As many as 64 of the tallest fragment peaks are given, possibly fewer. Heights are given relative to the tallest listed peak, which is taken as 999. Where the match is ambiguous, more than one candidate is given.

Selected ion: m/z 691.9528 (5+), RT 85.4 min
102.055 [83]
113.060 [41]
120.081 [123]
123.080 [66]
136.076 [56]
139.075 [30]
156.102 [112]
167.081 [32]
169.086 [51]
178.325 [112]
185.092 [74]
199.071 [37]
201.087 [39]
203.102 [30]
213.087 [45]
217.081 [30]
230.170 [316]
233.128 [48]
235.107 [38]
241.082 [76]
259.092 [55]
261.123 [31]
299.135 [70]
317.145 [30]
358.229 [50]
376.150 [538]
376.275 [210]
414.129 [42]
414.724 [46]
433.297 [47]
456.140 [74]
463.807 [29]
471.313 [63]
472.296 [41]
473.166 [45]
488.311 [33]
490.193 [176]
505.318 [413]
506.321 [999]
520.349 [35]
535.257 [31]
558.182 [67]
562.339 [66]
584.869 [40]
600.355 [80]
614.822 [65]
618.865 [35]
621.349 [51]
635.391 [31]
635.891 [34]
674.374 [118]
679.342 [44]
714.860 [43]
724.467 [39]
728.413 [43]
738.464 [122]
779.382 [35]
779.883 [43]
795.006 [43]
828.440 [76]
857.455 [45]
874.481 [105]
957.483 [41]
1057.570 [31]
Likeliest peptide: (tmt)-QIEQEK(lac)SELQAALEEAEASLEHEEGK(tmt)
Estimated confidence: 75%
Peak annotations:
102.055 [83] immonium E
113.060 [41] unknown
120.081 [123] unknown
123.080 [66] unknown
136.076 [56] unknown
139.075 [30] unknown
156.102 [112] unknown
167.081 [32] unknown
169.086 [51] unknown
178.325 [112] unknown
185.092 [74] unknown
199.071 [37] unknown
201.087 [39] unknown
203.102 [30] unknown
213.087 [45] unknown
217.081 [30] unknown
230.170 [316] cleaved tag
233.128 [48] unknown
235.107 [38] unknown
241.082 [76] unknown
259.092 [55] unknown
261.123 [31] unknown
299.135 [70] unknown
317.145 [30] unknown
358.229 [50] b1
376.150 [538] unknown
376.275 [210] y1
414.129 [42] unknown
414.724 [46] y5^2+
433.297 [47] y2
456.140 [74] unknown
463.807 [29] unknown
471.313 [63] b2
472.296 [41] unknown
473.166 [45] unknown
488.311 [33] unknown
490.193 [176] unknown
505.318 [413] unknown
506.321 [999] unknown
520.349 [35] unknown
535.257 [31] unknown
558.182 [67] unknown
562.339 [66] y3
584.869 [40] unknown
600.355 [80] b3
614.822 [65] y9^2+
618.865 [35] unknown
621.349 [51] unknown
635.391 [31] unknown
635.891 [34] unknown
674.374 [118] unknown
679.342 [44] y10^2+
714.860 [43] y11^2+
724.467 [39] unknown
728.413 [43] b4
738.464 [122] unknown
779.382 [35] y12^2+
779.883 [43] y12^2+ M+1
795.006 [43] unknown
828.440 [76] y5
857.455 [45] b5
874.481 [105] unknown
957.483 [41] y6
1057.570 [31] b6

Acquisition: The specimen is from Mus musculus. Sample conditions: strain: C57BL/6J; material: quadriceps muscle; extract: TiO2 phosphopeptide enrichment (acetyl-lysine flow-through); sex: female; mixed groups: young, aged, aged + Corylin, pooled reference. Protease: trypsin. Instrument = Orbitrap Fusion Lumos.